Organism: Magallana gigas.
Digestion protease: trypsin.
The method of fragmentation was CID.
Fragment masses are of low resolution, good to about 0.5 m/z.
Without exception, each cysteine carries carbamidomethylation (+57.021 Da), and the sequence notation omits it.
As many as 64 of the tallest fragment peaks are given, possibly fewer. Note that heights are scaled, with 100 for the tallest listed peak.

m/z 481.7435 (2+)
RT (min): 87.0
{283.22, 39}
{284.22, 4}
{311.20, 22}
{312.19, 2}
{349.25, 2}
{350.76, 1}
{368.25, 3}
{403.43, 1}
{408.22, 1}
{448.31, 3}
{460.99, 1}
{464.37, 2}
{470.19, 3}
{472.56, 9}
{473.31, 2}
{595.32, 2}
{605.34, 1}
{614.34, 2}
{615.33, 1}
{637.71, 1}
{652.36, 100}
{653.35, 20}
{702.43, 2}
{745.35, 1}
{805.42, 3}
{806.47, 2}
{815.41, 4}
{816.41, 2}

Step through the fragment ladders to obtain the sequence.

For the precursor at m/z 481.7435 in charge state 2+, the neutral mass is 961.472 Da.

y ladder, read from the C-terminal end, beginning with water plus a proton (19.018):
y? 349.25: +330.23 = an unread stretch
y? 448.31: +99.06 = V
y? 595.32: +147.01 = F
y? 652.36: +57.04 = G
y? 815.41: +163.05 = Y
From: last y ion; to: whole peptide (MH+); difference: 147.07 = F

b series, read from the N-terminus, starting from a proton (1.007):
b2 311.20: +310.19 = a gap that fits F + Y, or M(+15.99) + Y (order open)
b3 368.25: +57.05 = G
b5 614.34: +246.09 = a gap that fits D + M, or F + V, or M(+15.99) + V (order open)
b6 745.35: +131.01 = M
b7 816.41: +71.06 = A
Difference between MH+ less water and the last b ion: 128.06 = K/Q

The matched peptide is FYGFVMAK, calculated mass 961.473 Da. The steps do not tell K from Q, so the letters chosen there are not shown by the ladders.

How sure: 99%
Explained peaks: 349.25 is y3, 448.31 is y4, 595.32 is y5, 652.36 is y6, 815.41 is y7, 311.20 is b2, 368.25 is b3, 614.34 is b5, 745.35 is b6, 816.41 is b7, 283.22 is a2, 472.56 is parent-H2O^2, 615.33 is b5 iso1, 653.35 is y6 iso1